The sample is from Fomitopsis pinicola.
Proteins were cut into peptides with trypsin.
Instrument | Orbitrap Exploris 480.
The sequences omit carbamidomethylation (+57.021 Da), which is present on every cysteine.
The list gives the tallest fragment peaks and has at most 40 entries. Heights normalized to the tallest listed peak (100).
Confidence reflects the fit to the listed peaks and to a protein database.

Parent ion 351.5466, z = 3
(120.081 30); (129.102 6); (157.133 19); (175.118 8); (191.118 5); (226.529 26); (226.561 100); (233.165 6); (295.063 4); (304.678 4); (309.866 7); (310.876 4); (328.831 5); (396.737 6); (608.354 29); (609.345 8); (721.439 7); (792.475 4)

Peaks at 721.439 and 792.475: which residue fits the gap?
Delta = 71.036; match: alanine (A) (residue mass 71.037).

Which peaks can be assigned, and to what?
120.081 → imm. F
175.118 → y1
233.165 → a2
304.678 → y5++
396.737 → y7++
608.354 → y5
721.439 → y6
792.475 → y7

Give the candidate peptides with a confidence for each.
LFAIGFTKR
Certainty: almost certain, 99%
Alternatives: none close

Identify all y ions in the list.
y1, y5, y6 and y7.

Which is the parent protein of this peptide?
Small ribosomal subunit protein eS1 (RPS1, A0A165U678, Daedalea quercina), residues 137 to 145; the same sequence is also encoded elsewhere (other genes: 1).

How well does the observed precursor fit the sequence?
Using the theoretical m/z of 351.5466, one obtains an error of +0.1 ppm.

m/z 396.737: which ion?
m/z 396.737 is identified as y7++, representing the last 7 residues (AIGFTKR), charge 2+.